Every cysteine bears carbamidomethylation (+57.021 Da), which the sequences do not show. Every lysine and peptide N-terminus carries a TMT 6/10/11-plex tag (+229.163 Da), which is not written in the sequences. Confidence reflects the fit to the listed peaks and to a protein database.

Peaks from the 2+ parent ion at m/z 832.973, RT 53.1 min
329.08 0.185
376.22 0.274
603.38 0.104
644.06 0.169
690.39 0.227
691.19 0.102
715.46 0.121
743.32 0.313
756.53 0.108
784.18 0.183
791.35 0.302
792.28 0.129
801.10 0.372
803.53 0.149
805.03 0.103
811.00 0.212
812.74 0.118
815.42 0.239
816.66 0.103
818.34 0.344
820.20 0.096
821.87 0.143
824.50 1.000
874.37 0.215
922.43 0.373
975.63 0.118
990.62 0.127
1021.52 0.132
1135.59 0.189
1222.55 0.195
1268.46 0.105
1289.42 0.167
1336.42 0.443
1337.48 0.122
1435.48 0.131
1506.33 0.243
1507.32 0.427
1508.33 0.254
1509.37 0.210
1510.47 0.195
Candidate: VNSNVMTSNLK, very high
Modifications: only the fixed ones | Calculated monoisotopic mass: 1663.9333 Da | Matched intensity: 43% | Bonds covered: 9 of 10 | Order not fixed by the main ion series: N9-L10
Fragment ions: 1336.42 -> y(10) | 922.43 -> y(6) | 743.32 -> b(5) | 791.35 -> y(5) | 376.22 -> y(1) | 690.39 -> y(4) | 874.37 -> b(6) | 1222.55 -> y(9) | 1135.59 -> y(8) | 329.08 -> b(1) | 644.06 -> b(4) | 1289.42 -> b(10) | 1021.52 -> y(7) | 792.28 -> y(5) iso1 | 1337.48 -> y(10) iso1 | 975.63 -> b(7) | 603.38 -> y(3) | 691.19 -> y(4) iso1

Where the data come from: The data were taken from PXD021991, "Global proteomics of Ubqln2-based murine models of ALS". Species listed for the study: Homo sapiens and Mus musculus. The proteins underwent trypsin digestion. Fragmentation: CID. Fragment masses are of low resolution, good to about 0.5 m/z.